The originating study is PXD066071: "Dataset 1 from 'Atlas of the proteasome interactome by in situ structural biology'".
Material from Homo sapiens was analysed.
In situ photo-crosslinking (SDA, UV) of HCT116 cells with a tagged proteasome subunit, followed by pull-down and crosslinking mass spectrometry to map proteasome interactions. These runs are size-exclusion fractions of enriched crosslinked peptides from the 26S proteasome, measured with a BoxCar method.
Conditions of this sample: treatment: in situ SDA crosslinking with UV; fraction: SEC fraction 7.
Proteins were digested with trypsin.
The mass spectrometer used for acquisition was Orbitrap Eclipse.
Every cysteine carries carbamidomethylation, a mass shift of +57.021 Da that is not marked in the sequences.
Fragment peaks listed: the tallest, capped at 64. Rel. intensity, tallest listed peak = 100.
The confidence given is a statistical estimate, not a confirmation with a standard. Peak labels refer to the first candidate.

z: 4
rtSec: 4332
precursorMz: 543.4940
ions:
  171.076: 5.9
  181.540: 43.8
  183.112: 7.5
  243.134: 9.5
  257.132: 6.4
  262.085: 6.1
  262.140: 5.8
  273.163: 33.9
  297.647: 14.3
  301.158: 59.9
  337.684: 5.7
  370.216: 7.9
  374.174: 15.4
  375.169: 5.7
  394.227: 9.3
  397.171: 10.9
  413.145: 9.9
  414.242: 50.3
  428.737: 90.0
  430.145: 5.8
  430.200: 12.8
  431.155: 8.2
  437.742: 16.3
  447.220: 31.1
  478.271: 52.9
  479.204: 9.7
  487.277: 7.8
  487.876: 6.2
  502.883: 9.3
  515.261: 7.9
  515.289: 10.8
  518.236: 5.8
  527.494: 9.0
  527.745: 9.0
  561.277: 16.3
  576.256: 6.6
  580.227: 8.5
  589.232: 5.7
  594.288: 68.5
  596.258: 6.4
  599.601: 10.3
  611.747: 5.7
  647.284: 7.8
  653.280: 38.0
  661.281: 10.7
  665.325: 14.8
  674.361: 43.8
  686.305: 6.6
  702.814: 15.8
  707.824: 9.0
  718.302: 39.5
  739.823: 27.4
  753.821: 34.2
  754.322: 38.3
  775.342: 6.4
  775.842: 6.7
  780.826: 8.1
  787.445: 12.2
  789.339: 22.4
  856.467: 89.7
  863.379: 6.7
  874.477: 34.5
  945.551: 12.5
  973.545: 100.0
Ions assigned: -
Putative IDs: no peptide assigned